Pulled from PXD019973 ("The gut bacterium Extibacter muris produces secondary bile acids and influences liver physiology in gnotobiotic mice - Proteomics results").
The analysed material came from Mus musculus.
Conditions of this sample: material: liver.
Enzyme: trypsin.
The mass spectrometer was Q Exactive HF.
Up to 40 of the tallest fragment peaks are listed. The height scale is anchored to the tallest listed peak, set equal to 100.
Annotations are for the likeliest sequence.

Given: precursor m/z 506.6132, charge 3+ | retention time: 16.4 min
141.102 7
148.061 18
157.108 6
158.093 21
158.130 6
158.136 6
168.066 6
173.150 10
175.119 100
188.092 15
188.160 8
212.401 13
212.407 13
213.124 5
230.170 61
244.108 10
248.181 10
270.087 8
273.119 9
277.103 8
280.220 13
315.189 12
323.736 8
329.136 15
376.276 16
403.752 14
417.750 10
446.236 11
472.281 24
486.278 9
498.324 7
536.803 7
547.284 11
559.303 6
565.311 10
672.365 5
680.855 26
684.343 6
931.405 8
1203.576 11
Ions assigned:
  157.108 y1-H2O
  158.093 y1-NH3
  175.119 y1
  230.170 tag ion
  273.119 y2-NH3
  417.750 b3^2
  446.236 y4
  486.278 b4^2
  536.803 b5^2
  547.284 y5
  565.311 b6^2
  672.365 b8^2
  684.343 y6
  931.405 y8
Peptide call: [TMT6plex]-K[TMT6plex]SC[Carbamidomethyl]HTGVDR
Estimated confidence: very high
Calculated monoisotopic mass: 1516.8186 Da
Mass error: -0.5 ppm
Cleavages seen: 6 of 8
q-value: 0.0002
Measured neutral mass: 1516.818 Da
Order taken from the database: S2-C3, V7-D8